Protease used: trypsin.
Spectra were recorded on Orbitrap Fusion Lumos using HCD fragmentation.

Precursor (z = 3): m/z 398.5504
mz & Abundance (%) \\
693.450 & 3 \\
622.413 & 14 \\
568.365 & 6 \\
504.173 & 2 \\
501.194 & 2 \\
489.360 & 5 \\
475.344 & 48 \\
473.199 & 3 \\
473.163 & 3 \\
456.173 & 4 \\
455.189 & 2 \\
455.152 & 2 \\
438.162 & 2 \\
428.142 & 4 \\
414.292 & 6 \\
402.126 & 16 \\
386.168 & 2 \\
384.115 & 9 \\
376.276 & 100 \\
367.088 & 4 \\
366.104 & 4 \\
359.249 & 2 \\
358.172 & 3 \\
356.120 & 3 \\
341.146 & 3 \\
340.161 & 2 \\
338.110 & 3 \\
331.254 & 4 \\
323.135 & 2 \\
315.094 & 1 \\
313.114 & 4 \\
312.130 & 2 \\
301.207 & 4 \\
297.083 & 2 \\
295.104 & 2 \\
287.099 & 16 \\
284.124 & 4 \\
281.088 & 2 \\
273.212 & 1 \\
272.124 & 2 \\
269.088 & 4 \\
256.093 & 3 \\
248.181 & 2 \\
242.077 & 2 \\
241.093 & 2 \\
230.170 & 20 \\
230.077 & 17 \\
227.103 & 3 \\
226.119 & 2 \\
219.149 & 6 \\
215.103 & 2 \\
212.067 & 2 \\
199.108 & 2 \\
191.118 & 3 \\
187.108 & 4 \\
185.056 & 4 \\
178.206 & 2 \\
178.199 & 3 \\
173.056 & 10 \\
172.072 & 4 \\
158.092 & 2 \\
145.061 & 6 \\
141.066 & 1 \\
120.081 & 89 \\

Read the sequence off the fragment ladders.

The precursor is at m/z 398.5504, its charge is 3+, and its neutral mass is 1192.629 Da.

y series, read from the C-terminus, starting from water plus a proton (19.018):
y1 376.276: +357.258 = K(+229.16)
y2 475.344: +99.068 = V
y3 622.413: +147.069 = F
y4 693.450: +71.037 = A
Whole peptide (MH+) minus the last y ion: 500.19 = a gap, not read here

In the b series, reading runs from the N-terminus and begins at a proton (1.007):
b2 173.056: +172.049 = a gap consistent with D + G
b3 230.077: +57.021 = G
b4 287.099: +57.022 = G
b5 402.126: +115.027 = D
b6 501.194: +99.068 = V

Putting the steps together: [gap 172.049]GGDVAFVK[TMT6plex]. This is not a full sequence.

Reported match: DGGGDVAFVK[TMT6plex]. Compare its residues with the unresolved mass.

Gap 172.049 -> DG (172.048)
Its calculated mass is 1192.629 Da, and the precursor gives 1192.629.

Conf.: 99%
Fragment matches:
376.276 y(1)
120.081 immonium F
475.344 y(2)
230.170 tag ion
230.077 b(3)
287.099 b(4)
402.126 b(5)
622.413 y(3)
173.056 b(2)
384.115 b(5)-H2O
145.061 a(2)
269.088 b(4)-H2O
187.108 internal DV-CO
172.072 internal GGG
473.199 a(6)
693.450 y(4)
501.194 b(6)
359.249 y(1)-NH3
215.103 internal DV
212.067 b(3)-H2O
272.124 internal GDV